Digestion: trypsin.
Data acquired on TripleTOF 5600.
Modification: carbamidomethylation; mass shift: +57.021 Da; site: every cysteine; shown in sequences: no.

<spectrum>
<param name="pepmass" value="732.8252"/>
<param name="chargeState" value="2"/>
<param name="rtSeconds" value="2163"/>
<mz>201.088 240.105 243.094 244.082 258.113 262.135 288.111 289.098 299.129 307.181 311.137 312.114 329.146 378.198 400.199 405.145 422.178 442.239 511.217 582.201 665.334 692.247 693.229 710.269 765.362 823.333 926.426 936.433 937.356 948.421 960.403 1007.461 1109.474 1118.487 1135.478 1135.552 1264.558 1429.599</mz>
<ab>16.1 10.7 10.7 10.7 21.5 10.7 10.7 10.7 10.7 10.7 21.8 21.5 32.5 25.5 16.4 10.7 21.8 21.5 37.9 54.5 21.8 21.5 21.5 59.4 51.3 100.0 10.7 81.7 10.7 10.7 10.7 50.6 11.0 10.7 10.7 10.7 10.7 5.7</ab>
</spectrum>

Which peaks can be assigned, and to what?
262.135 (y2+), 422.178 (y3+), 582.201 (y4+), 710.269 (y5+), 823.333 (y6+), 936.433 (y7+), 1007.461 (y8+), 1264.558 (y10+), 201.088 (b2+), 405.145 (y3-NH3+), 692.247 (y5-H2O+), 693.229 (y5-NH3+), 1118.487 (y9-NH3+), 312.114 (b3-H2O+), 511.217 (b5-H2O+), 289.098 (int(QC)), 311.137 (int(AEQ-H2O)), 329.146 (int(AEQ))

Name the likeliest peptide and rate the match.
EAEQALLQCCDK
Assignment confidence: 98%

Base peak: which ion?
m/z 823.333 is labelled y6+, which refers to the last 6 residues (LQCCDK), charge 1+.

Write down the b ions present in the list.
b2.

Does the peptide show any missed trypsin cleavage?
The peptide contains none.